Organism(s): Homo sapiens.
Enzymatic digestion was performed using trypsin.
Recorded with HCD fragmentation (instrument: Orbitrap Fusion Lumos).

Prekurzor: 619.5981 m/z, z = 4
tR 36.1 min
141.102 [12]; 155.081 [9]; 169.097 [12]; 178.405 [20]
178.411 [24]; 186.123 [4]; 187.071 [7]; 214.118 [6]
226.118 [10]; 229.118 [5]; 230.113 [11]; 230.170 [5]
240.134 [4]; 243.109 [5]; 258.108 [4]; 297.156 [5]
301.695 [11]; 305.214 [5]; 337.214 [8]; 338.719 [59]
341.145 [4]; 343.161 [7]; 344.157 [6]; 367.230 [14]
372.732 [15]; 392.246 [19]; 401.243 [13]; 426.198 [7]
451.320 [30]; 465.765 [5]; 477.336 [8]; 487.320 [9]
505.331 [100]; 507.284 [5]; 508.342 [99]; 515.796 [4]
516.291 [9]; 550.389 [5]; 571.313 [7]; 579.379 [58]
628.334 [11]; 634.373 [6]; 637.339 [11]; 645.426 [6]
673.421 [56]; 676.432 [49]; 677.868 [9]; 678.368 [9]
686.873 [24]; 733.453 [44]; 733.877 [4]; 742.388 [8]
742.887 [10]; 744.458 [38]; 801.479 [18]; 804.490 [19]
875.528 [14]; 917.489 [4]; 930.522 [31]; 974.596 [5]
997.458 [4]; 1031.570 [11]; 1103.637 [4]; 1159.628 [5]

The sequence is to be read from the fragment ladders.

The 4+ precursor ion, m/z 619.5981, has neutral mass 2474.363 Da.

Start at 19.018 (water plus a proton) and follow the y series from the C-terminus:
y1 451.320: +432.302 = K(+304.21)
y2 508.342: +57.022 = G
y3 579.379: +71.037 = A
y4 676.432: +97.053 = P
y5 733.453: +57.021 = G
y6 804.490: +71.037 = A
y7 875.528: +71.038 = A
y8 974.596: +99.068 = V
y9 1103.637: +129.041 = E
From the end of the y ladder to the whole peptide (MH+): 1371.73 = an open gap

The b-ion series, read from the N-terminus, with a start of 1.007 (one proton):
b1 392.246: +391.239 = S with the terminal +304.21
b2 505.331: +113.085 = L/I
b4 673.421: +168.090 = a gap that could be A + P
b5 744.458: +71.037 = A
b6 801.479: +57.021 = G
b7 930.522: +129.043 = E
b8 1031.570: +101.048 = T
b9 1159.628: +128.058 = Q

Between the cleavages of b 1159.628 and y 1103.637, by the precursor mass: 213.11 = a gap that could be G + R, or N + V

Sequence with mass gaps: (tmtpro)-SL[gap 168.090]AGETQ[gap 213.11]EVAAGPAGK(tmtpro). Leu and Ile weigh the same, so both are written L.

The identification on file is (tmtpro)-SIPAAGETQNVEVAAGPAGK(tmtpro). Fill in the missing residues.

Gap 168.090 -> PA (168.090)
Gap 213.11 -> NV (213.111)
Calculated mass 2474.363 Da; observed 2474.363 Da.

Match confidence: 99%
Fragment assignments: b2 (505.331), y2 (508.342), y4 2+ (338.719), y3 (579.379), b4 (673.421), y4 (676.432), y5 (733.453), b5 (744.458), b7 (930.522), y1 (451.320), y6 (804.490), b1 (392.246), b6 (801.479), y5 2+ (367.230), y7 (875.528), internal PA (169.097), internal PA-CO (141.102), internal TQ (230.113), b8 (1031.570), internal AGP (226.118), internal GP (155.081), b2-H2O (487.320), a2 (477.336), internal GE (187.071), internal NVE (343.161), internal PAAGE (426.198), internal TQN (344.157), internal NV (214.118), a4 (645.426), b9 (1159.628), internal PAAG (297.156), whole tag (305.214), y8 (974.596), internal VE (229.118), internal QN (243.109), internal PAA (240.134), internal NV-CO (186.123), internal AGE (258.108), y9 (1103.637)